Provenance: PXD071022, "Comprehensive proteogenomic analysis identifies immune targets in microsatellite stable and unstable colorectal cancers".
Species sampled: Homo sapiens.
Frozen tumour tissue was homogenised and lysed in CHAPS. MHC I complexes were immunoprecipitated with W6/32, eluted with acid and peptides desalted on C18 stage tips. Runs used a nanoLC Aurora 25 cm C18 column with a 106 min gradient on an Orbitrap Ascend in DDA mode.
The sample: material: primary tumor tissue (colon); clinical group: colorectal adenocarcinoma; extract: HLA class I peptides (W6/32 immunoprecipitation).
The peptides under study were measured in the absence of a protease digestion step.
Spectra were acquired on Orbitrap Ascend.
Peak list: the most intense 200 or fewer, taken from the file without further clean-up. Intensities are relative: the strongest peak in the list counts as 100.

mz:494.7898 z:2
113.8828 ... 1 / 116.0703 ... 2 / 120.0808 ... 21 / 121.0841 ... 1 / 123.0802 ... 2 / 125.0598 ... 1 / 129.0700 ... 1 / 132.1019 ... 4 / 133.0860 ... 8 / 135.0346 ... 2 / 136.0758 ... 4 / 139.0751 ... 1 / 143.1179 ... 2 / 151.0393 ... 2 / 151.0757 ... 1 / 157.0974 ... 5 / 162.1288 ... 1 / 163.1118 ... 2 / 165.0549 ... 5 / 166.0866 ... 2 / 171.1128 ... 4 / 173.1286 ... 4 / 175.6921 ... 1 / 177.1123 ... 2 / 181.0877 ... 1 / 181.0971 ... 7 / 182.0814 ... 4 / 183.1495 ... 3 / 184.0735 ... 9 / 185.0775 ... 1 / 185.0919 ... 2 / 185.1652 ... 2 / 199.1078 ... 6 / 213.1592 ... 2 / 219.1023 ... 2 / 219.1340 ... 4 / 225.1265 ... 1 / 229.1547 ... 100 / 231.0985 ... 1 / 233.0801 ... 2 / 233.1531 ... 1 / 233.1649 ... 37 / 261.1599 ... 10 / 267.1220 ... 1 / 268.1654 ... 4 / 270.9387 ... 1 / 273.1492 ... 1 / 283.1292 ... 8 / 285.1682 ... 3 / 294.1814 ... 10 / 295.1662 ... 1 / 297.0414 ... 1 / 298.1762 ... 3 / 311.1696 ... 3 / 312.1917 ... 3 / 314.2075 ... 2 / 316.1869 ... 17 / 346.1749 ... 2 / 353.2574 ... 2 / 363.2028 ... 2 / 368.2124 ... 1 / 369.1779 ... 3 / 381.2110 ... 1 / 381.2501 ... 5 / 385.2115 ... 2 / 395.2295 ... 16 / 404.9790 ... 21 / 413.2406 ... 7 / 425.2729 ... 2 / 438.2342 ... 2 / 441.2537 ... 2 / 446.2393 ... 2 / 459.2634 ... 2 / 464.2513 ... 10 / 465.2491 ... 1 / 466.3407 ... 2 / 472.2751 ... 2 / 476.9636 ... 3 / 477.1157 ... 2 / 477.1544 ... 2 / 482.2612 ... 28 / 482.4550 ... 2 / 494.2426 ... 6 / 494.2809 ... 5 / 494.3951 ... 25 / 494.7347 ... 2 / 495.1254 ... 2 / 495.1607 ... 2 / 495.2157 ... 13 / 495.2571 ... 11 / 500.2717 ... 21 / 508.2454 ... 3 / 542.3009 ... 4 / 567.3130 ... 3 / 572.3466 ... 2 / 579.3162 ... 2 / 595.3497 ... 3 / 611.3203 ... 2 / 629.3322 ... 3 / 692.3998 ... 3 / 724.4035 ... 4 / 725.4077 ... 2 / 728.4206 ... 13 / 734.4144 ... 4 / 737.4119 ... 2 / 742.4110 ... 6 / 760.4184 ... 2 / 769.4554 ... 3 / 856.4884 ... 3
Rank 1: IFPTLTSPL (secure, 99%)
PTMs: none; Chemical formula: C48H77N9O13; Precursor mass error: +1.0 ppm; Explained intensity: 47%; Cleavages seen: 6 of 8; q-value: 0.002; Protein match: Protein Shroom3 (SHROOM3, Q8TF72); Position in protein: 1988-1996; Residues the ladder does not order: I1-F2, P3-T4
Peak assignments:
120.0808 Imm-F
121.0841 Imm-F isotope
132.1019 y1
157.0974 internal-SP-28
171.1128 internal-PT-28
181.0971 internal-PT-18
185.0919 internal-SP
199.1078 internal-PT
229.1547 y2
233.1649 a2
261.1599 b2
294.1814 internal-PTL-18
298.1762 y3-18
312.1917 internal-PTL
316.1869 y3
346.1749 internal-FPT
413.2406 internal-PTLT
441.2537 b4-18
459.2634 b4
500.2717 internal-PTLTS
572.3466 b5
728.4206 y7
742.4110 b7-18
760.4184 b7